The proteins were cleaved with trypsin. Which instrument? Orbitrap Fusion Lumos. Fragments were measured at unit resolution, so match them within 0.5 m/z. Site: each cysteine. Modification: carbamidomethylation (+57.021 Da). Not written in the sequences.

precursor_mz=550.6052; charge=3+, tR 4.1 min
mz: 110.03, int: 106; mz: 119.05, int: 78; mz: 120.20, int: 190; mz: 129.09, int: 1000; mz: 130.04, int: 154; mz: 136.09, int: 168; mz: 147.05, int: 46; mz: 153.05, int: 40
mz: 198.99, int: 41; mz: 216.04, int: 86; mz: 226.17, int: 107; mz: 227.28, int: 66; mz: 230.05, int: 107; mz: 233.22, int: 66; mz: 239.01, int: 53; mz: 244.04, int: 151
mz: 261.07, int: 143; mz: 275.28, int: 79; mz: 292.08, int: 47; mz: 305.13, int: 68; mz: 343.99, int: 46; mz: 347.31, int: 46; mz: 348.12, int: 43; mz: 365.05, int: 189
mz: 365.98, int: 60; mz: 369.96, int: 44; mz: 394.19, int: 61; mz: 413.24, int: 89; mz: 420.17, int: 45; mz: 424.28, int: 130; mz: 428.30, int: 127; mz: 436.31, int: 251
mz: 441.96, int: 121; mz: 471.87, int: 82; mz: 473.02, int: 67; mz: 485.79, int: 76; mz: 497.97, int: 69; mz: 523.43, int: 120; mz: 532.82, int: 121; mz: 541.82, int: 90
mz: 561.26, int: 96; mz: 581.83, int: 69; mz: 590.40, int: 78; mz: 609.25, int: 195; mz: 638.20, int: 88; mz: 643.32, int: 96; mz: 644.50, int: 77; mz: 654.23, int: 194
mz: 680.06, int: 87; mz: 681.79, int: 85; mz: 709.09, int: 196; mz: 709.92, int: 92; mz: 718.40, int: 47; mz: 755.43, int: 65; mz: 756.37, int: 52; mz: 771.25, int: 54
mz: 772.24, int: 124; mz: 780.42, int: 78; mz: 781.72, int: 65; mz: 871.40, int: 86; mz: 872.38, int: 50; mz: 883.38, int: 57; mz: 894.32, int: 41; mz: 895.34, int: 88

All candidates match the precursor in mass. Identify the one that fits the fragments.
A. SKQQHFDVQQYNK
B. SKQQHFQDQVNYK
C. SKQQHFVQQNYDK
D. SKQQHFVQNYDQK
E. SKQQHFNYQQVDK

A fits best.

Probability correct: 0.99
Fragment annotation:
110.03,immonium H
120.20,immonium F
129.09,y1-H2O
136.09,immonium Y
147.05,y1
198.99,b2-NH3
216.04,b2
244.04,y2-NH3
261.07,y2
305.13,b5^2
424.28,y3
436.31,b7^2 or y10^3
485.79,b8^2
609.25,b5
654.23,y10^2
680.06,y5
871.40,b7
872.38,b7 M+1
894.32,y7